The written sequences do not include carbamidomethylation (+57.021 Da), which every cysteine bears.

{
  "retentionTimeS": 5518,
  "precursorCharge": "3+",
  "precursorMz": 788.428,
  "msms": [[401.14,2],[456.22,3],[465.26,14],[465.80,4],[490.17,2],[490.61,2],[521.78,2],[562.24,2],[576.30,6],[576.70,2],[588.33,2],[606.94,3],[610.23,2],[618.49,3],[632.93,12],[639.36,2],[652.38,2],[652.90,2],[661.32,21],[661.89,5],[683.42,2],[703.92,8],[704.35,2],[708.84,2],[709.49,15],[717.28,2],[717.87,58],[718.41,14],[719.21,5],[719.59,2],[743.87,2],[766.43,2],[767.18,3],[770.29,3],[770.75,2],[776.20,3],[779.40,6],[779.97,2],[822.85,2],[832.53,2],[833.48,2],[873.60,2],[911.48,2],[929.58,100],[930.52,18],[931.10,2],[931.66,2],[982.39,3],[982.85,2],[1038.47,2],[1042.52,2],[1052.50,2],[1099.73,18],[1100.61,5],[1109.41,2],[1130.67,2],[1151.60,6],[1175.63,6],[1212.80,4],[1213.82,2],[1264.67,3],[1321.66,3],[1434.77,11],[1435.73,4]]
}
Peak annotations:
618.49: y5
832.53: y7
929.58: y8
465.26: y8(2+)
1042.52: y9
1099.73: y10
1212.80: y11
606.94: y11(2+)
982.85: y18(2+)
1038.47: b10
1151.60: b11
576.30: b11(2+)
1264.67: b12
632.93: b12(2+)
1321.66: b13
661.32: b13(2+)
1434.77: b14
717.87: b14(2+)
911.48: y8-18
779.40: b8-17
930.52: y8 13C
1100.61: y10 13C
1213.82: y11 13C
1435.73: b14 13C
Assignment: DVANPSPDKNIIGIPLTQTELK - confident
Mods: none
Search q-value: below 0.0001
Order taken from the database: D1-N4, P5-N10, L16-T17, Q18-K22

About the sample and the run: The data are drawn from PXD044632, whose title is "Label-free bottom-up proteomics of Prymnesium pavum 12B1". The biological material was derived from Prymnesium parvum. Sample conditions: strain: 12B1; material: lyophilized cell pellet; extract: tryptic peptides (urea/SDS lysate). The digestion used trypsin. Data were collected with CID fragmentation on Orbitrap Fusion. Fragment masses are of low resolution, good to about 0.5 m/z.